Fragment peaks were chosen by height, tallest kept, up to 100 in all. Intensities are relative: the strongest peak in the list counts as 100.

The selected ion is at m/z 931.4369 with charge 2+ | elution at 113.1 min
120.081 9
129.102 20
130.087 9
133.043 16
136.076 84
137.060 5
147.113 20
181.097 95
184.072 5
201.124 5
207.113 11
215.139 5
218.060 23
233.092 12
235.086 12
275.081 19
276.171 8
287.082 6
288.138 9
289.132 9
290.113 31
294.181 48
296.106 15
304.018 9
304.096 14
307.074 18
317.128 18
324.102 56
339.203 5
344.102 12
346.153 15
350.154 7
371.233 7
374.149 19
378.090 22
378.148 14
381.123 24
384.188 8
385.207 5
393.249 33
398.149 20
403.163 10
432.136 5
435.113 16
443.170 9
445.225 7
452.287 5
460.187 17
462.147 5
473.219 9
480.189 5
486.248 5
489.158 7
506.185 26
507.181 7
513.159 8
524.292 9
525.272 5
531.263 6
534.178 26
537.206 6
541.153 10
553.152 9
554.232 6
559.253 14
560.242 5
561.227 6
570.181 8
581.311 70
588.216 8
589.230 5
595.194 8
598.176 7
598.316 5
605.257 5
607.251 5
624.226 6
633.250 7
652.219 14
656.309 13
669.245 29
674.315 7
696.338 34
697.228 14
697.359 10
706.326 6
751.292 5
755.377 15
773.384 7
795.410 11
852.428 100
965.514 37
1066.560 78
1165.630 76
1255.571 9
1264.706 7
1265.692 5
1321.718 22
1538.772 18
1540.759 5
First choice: YC[Carbamidomethyl]GC[Carbamidomethyl]GVVTIGVDGMVFK
Confidence in the match: very strong, 99%
Elemental formula: C81H128N20O24S3 | Monoisotopic mass: 1860.8572 Da | Precursor mass error: +1.1 ppm | Matched intensity: 60% | Backbone bonds with an ion: 15 of 16 | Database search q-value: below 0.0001 | Precursor neutral mass: 1860.859 Da | Residues whose order the peaks leave open: Y1-C2
Annotated peaks: 120.081 F immonium, 129.102 y1-H2O, 130.087 y1-NH3, 133.043 C(cam) immonium, 136.076 Y immonium, 147.113 y1, 201.124 int VT, 215.139 int TI, 218.060 int C[Carbamidomethyl]G, 275.081 int GC[Carbamidomethyl]G, 276.171 y2-H2O, 288.138 int GMV, 294.181 y2, 296.106 a2, 304.096 int DGM, 317.128 int C[Carbamidomethyl]GV, 324.102 b2, 374.149 int GC[Carbamidomethyl]GV, 378.090 int C[Carbamidomethyl]GC[Carbamidomethyl], 381.123 b3, 385.207 int IGVD, 393.249 y3, 403.163 int VDGM, 435.113 int C[Carbamidomethyl]GC[Carbamidomethyl]G, 513.159 a4, 524.292 y4, 525.272 y10-NH3^2, 541.153 b4, 570.181 a5, 581.311 y5, 598.176 b5, 696.338 y6, 795.410 y7, 852.428 y8, 965.514 y9, 1066.560 y10, 1165.630 y11, 1264.706 y12, 1321.718 y13, 1538.772 y15

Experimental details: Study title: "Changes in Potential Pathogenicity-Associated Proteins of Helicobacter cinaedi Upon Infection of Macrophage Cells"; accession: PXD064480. Biological source: Helicobacter cinaedi CCUG 18818 = ATCC BAA-847. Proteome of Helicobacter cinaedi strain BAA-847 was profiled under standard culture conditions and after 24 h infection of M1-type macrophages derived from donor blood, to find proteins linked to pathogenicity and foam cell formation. The sample: strain: ATCC BAA-847. The protein sample was treated with trypsin for digestion. The experiment used Q Exactive HF as its mass spectrometer.